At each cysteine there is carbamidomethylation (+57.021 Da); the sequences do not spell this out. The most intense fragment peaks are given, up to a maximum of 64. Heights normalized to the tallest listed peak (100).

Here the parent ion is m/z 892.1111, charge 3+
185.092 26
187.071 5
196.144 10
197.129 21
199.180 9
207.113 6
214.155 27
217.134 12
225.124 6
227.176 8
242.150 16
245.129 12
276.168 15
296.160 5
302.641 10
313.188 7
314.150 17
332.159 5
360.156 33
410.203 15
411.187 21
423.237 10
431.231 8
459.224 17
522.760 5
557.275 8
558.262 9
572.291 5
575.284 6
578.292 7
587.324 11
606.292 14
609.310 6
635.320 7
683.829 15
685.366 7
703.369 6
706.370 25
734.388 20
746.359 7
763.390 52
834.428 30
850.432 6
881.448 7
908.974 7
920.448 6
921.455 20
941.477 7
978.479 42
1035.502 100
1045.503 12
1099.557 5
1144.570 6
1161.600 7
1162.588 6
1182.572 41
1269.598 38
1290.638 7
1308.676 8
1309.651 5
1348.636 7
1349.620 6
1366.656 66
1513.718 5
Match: QLADFKPFDVFPSFGGSAGPWFTR (secure, 99%)
Modifications: none
Molecular formula: C129H176N30O33
Bond coverage: 17 of 23
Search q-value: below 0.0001
Residues the ladder does not order: Q1-L2, D4-F5, P7-V10, T23-R24
Ion assignments: 276.168 -> y2 | 423.237 -> y3 | 609.310 -> y4 | 706.370 -> y5 | 763.390 -> y6 | 834.428 -> y7 | 921.455 -> y8 | 978.479 -> y9 | 1035.502 -> y10 | 1182.572 -> y11 | 1269.598 -> y12 | 1366.656 -> y13 | 683.829 -> y13 2+ | 1513.718 -> y14 | 242.150 -> b2 | 313.188 -> b3 | 575.284 -> b5 | 703.369 -> b6 | 1161.600 -> b10 | 1308.676 -> b11 | 746.359 -> y6-NH3 | 1348.636 -> y13-H2O | 1349.620 -> y13-NH3 | 225.124 -> b2-NH3 | 296.160 -> b3-NH3 | 410.203 -> b4-H2O | 411.187 -> b4-NH3 | 557.275 -> b5-H2O | 558.262 -> b5-NH3 | 685.366 -> b6-H2O | 1045.503 -> b9-NH3 | 522.760 -> b9-H2O 2+ | 1144.570 -> b10-NH3 | 572.291 -> b10-H2O 2+ | 1290.638 -> b11-H2O | 214.155 -> a2 | 185.092 -> int PS | 187.071 -> int AD | 217.134 -> int PF-CO | 245.129 -> int PF | 314.150 -> int FPS-H2O | 332.159 -> int FPS | 360.156 -> int PFD | 431.231 -> int VFPS | 459.224 -> int PFDV | 606.292 -> int PFDVF

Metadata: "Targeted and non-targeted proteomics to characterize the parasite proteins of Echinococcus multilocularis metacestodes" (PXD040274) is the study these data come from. The analysed material came from Echinococcus multilocularis. Conditions of this sample: material: metacestode vesicle tissue; method: nanoLC C18, Q Exactive, data-dependent label-free. The digesting enzyme was trypsin. Acquired with HCD fragmentation.